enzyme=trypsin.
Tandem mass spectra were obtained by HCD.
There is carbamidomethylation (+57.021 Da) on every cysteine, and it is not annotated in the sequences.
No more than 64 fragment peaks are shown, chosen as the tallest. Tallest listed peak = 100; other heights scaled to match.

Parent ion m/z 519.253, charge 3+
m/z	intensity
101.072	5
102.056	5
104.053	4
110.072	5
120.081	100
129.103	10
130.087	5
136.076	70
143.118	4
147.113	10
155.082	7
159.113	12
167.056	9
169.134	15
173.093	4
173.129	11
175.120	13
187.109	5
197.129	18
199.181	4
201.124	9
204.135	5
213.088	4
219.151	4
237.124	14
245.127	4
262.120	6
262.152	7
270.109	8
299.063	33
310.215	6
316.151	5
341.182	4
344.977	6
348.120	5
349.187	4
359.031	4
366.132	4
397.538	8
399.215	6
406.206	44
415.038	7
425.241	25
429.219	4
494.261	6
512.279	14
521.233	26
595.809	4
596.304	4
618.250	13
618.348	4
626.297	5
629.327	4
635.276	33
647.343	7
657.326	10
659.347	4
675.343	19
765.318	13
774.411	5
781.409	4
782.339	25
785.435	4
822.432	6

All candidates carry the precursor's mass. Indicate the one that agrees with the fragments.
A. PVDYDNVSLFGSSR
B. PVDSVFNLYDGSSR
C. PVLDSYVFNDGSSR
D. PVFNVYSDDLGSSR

Candidate C. For the b and y ions, the match counts are 5 for A, 6 for B, 13 for C and 5 for D.

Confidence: 0.99
Fragment assignments:
120.081  imm. F
136.076  imm. Y
406.206  y4
635.276  y6
521.233  y5
425.241  b4
782.339  y7
675.343  b6
197.129  b2
169.134  a2
512.279  b5
175.120  y1
618.250  y6-NH3
765.318  y7-NH3
657.326  b6-H2O
647.343  a6
262.152  y2
310.215  b3
262.120  internal-FN
494.261  b5-H2O
316.151  internal-LDS
774.411  b7
348.120  internal-DSY-H2O
245.127  y2-NH3
349.187  y3
366.132  internal-DSY